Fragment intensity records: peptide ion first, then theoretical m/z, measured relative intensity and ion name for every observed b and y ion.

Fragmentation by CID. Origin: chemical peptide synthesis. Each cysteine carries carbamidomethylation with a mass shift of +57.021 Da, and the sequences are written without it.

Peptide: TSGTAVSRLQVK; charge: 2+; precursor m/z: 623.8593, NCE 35
189.087	5 "b2"
246.108	23 "b3"
246.181	23 "y2"
347.156	7 "b4"
374.240	7 "y3"
380.701	2 "b8^2+"
415.266	2 "y7^2+"
418.193	11 "b5"
437.243	2 "b9^2+"
450.785	7 "y8^2+"
487.324	15 "y4"
501.272	34 "b10^2+"
501.309	34 "y9^2+"
517.262	10 "b6"
529.819	67 "y10^2+"
550.807	13 "b11^2+"
573.336	33 "y11^2+"
604.294	5 "b7"
643.425	14 "y5"
730.457	100 "y6"
760.395	16 "b8"
829.525	73 "y7"
873.479	24 "b9"
900.562	43 "y8"
1001.537	86 "b10"
1001.610	86 "y9"
1058.632	18 "y10"
1100.606	75 "b11"

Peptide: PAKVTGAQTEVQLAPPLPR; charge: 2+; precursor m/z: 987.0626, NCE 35
297.192	1 "b3"
385.256	1 "y3"
396.261	4 "b4"
482.309	2 "y4"
492.261	1 "b10^2+"
497.308	2 "b5"
554.330	1 "b6"
560.330	1 "y10^2+"
579.361	100 "y5"
625.367	4 "b7"
650.398	15 "y6"
662.367	1 "b13^2+"
710.401	1 "y13^2+"
746.412	1 "b15^2+"
753.425	4 "b8"
763.482	5 "y7"
789.436	1 "y15^2+"
838.970	1 "y16^2+"
851.480	1 "b17^2+"
854.473	3 "b9"
891.541	8 "y8"
900.007	1 "b18^2+"
903.018	8 "y17^2+"
990.609	1 "y9"
1082.584	6 "b11"
1119.652	5 "y10"
1210.643	4 "b12"
1220.700	9 "y11"
1323.727	10 "b13"
1348.758	6 "y12"
1394.764	72 "b14"
1419.795	3 "y13"
1476.817	7 "y14"
1491.817	1 "b15"
1577.865	9 "y15"
1588.869	1 "b16"
1676.933	3 "y16"
1701.953	3 "b17"
1799.006	1 "b18"
1805.028	1 "y17"

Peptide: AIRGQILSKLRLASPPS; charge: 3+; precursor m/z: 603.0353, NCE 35
185.128	1 "b2"
203.103	9 "y2"
300.155	27 "y3"
320.200	2 "b6^2+"
341.230	1 "b3"
364.208	1 "y7^2+"
376.742	2 "b7^2+"
387.187	5 "y4"
398.251	1 "b4"
420.259	1 "b8^2+"
420.751	1 "y8^2+"
458.225	1 "y5"
484.306	1 "b9^2+"
484.798	2 "y9^2+"
526.310	9 "b5"
528.314	3 "y10^2+"
540.848	6 "b10^2+"
571.309	3 "y6"
584.856	12 "y11^2+"
618.899	5 "b11^2+"
639.394	10 "b6"
641.398	2 "y12^2+"
675.441	5 "b12^2+"
705.427	1 "y13^2+"
710.959	48 "b13^2+"
727.410	4 "y7"
752.478	5 "b7"
754.475	100 "b14^2+"
803.002	11 "b15^2+"
811.989	1 "y15^2+"
839.510	5 "b8"
840.494	8 "y8"
851.528	10 "b16^2+"
868.531	1 "y16^2+"
967.605	1 "b9"
968.589	2 "y9"
1055.621	3 "y10"
1080.689	1 "b10"
1168.705	1 "y11"

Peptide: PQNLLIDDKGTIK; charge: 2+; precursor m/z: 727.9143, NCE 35
226.119	20 "b2"
260.197	9 "y2"
331.198	2 "y6^2+"
340.162	34 "b3"
361.245	2 "y3"
418.266	21 "y4"
445.253	1 "y8^2+"
453.246	40 "b4"
501.795	3 "y9^2+"
519.285	2 "b9^2+"
546.361	72 "y5"
558.337	1 "y10^2+"
566.330	39 "b5"
598.320	9 "b11^2+"
615.359	38 "y11^2+"
654.862	8 "b12^2+"
661.388	66 "y6"
679.388	60 "y12^2+"
679.414	60 "b6"
776.415	66 "y7"
794.441	42 "b7"
889.499	100 "y8"
909.468	52 "b8"
1002.583	100 "y9"
1037.563	9 "b9"
1094.584	5 "b10"
1115.667	30 "y10"
1195.632	13 "b11"
1229.710	63 "y11"
1308.716	19 "b12"
1357.769	1 "y12"

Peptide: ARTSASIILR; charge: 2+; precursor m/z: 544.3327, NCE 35
175.119	51 "y1"
228.146	16 "b2"
244.135	2 "b5^2+"
288.203	9 "y2"
301.205	3 "y5^2+"
329.193	5 "b3"
344.193	3 "b7^2+"
380.240	1 "y7^2+"
400.735	4 "b8^2+"
401.287	15 "y3"
416.225	7 "b4"
430.764	1 "y8^2+"
457.277	4 "b9^2+"
487.262	5 "b5"
508.814	13 "y9^2+"
514.371	25 "y4"
574.294	12 "b6"
601.403	31 "y5"
672.440	29 "y6"
687.378	50 "b7"
759.472	45 "y7"
800.462	62 "b8"
860.520	94 "y8"
913.547	100 "b9"
1016.621	1 "y9"

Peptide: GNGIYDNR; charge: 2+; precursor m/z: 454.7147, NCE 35
172.072	4 "b2"
175.119	1 "y1"
229.093	3 "b3"
284.130	1 "y4^2+"
289.162	10 "y2"
340.672	1 "y5^2+"
342.177	22 "b4"
369.182	4 "y6^2+"
404.189	10 "y3"
426.204	1 "y7^2+"
505.241	3 "b5"
567.252	100 "y4"
620.267	4 "b6"
680.336	5 "y5"
734.310	1 "b7"
737.358	13 "y6"

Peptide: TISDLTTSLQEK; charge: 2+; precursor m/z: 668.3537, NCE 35
215.139	10 "b2"
276.155	4 "y2"
302.171	3 "b3"
353.193	1 "y6^2+"
404.214	9 "y3"
417.198	6 "b4"
460.258	1 "y8^2+"
517.298	14 "y4"
530.282	11 "b5"
561.288	10 "y10^2+"
604.330	24 "y5"
617.830	2 "y11^2+"
631.330	9 "b6"
705.378	26 "y6"
732.377	5 "b7"
806.425	48 "y7"
819.409	4 "b8"
919.509	9 "y8"
932.494	5 "b9"
1034.536	7 "y9"
1060.552	6 "b10"
1121.568	100 "y10"
1189.595	4 "b11"
1234.652	1 "y11"

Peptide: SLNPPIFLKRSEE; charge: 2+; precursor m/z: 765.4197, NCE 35
277.103	1 "y2"
315.166	1 "b3"
364.135	1 "y3"
381.211	1 "y6^2+"
412.219	1 "b4"
454.745	1 "y7^2+"
509.272	1 "b5"
511.287	1 "y8^2+"
520.236	5 "y4"
559.814	8 "y9^2+"
583.856	1 "b10^2+"
608.340	100 "y10^2+"
622.356	1 "b6"
627.372	1 "b11^2+"
648.331	5 "y5"
665.362	31 "y11^2+"
691.893	5 "b12^2+"
721.904	1 "y12^2+"
761.415	1 "y6"
769.424	1 "b7"
882.508	1 "b8"
908.484	8 "y7"
1010.603	1 "b9"
1021.568	2 "y8"
1118.620	11 "y9"
1166.704	1 "b10"
1215.673	17 "y10"
1253.736	1 "b11"
1329.716	2 "y11"
1382.779	1 "b12"

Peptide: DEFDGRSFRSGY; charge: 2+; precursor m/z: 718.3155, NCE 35
239.103	1 "y2"
245.077	2 "b2"
326.135	1 "y3"
358.672	1 "y6^2+"
360.651	1 "b6^2+"
392.145	1 "b3"
404.167	1 "b7^2+"
436.722	1 "y7^2+"
465.233	95 "y8^2+"
482.236	2 "y4"
507.172	1 "b4"
522.747	3 "y9^2+"
555.752	7 "b9^2+"
564.194	1 "b5"
596.281	25 "y10^2+"
599.268	2 "b10^2+"
627.779	16 "b11^2+"
629.304	4 "y5"
660.802	100 "y11^2+"
720.295	1 "b6"
807.327	1 "b7"
929.459	1 "y8"
954.395	1 "b8"
1044.486	1 "y9"
1110.496	1 "b9"
1191.554	1 "y10"
1197.528	1 "b10"
1254.550	1 "b11"

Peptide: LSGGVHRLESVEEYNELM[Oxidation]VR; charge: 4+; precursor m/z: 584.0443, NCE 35
175.119	4 "y1"
201.123	2 "b2"
211.115	2 "y3^2+"
236.470	1 "b7^3+"
258.145	3 "b3"
267.657	7 "y4^2+"
274.164	17 "b8^3+"
274.187	17 "y2"
276.150	2 "b6^2+"
315.166	1 "b4"
317.179	1 "b9^3+"
332.178	4 "y5^2+"
346.189	1 "b10^3+"
354.201	2 "b7^2+"
379.212	2 "b11^3+"
389.200	17 "y6^2+"
410.743	5 "b8^2+"
414.235	2 "b5"
421.223	82 "y3"
422.226	15 "b12^3+"
465.241	12 "b13^3+"
470.731	13 "y7^2+"
475.264	7 "b9^2+"
518.780	3 "b10^2+"
519.595	10 "b14^3+"
534.307	70 "y4"
535.253	27 "y8^2+"
551.294	16 "b6"
557.609	44 "b15^3+"
568.315	20 "b11^2+"
594.961	8 "y14^3+"
599.774	5 "y9^2+"
600.623	75 "b16^3+"
632.836	23 "b12^2+"
649.308	28 "y10^2+"
663.349	34 "y5"
673.670	5 "y16^3+"
687.330	17 "b18^3+"
692.677	7 "y17^3+"
697.357	100 "b13^2+"
707.395	11 "b7"
711.685	7 "y18^3+"
720.353	9 "b19^3+"
740.695	21 "y19^3+"
757.346	6 "y12^2+"
777.392	19 "y6"
778.889	96 "b14^2+"
813.888	1 "y13^2+"
820.479	2 "b8"
835.910	23 "b15^2+"
891.938	7 "y14^2+"
900.432	42 "b16^2+"
940.456	2 "y7"
949.521	3 "b9"
956.974	2 "b17^2+"
960.468	1 "y15^2+"
1010.002	1 "y16^2+"
1030.491	3 "b18^2+"
1036.553	1 "b10"
1038.513	1 "y17^2+"
1069.498	1 "y8"
1110.539	1 "y19^2+"
1135.622	1 "b11"
1264.664	1 "b12"